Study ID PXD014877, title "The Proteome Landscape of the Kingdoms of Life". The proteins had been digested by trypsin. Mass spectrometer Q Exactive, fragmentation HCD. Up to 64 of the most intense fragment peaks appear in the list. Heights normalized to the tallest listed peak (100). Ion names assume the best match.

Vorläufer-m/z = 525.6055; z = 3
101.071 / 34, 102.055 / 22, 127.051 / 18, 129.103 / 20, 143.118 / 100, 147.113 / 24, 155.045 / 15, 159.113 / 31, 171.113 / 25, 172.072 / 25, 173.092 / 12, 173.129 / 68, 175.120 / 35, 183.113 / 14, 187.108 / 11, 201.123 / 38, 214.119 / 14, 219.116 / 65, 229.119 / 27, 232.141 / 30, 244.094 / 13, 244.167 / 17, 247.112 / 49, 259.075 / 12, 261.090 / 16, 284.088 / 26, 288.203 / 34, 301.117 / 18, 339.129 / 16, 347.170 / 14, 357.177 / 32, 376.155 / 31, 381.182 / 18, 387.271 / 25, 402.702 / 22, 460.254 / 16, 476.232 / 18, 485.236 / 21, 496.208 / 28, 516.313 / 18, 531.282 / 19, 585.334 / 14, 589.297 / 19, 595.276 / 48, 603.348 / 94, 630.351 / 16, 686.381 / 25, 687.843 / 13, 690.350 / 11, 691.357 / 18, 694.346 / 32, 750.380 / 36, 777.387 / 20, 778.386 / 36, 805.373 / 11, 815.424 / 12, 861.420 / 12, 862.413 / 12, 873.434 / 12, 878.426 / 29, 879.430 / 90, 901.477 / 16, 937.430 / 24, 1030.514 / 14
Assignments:
- y1, 147.113
- y9, 901.477
- y10, 1030.514
- y14^2, 687.843
- b2, 201.123
- y1-H2O, 129.103
- b2-H2O, 183.113
- a2, 173.129
- a3, 244.167
- immonium E, 102.055
ID: TVASSVEGNADKPTAK
Reliability: 65%
Neutral mass: 1573.795 Da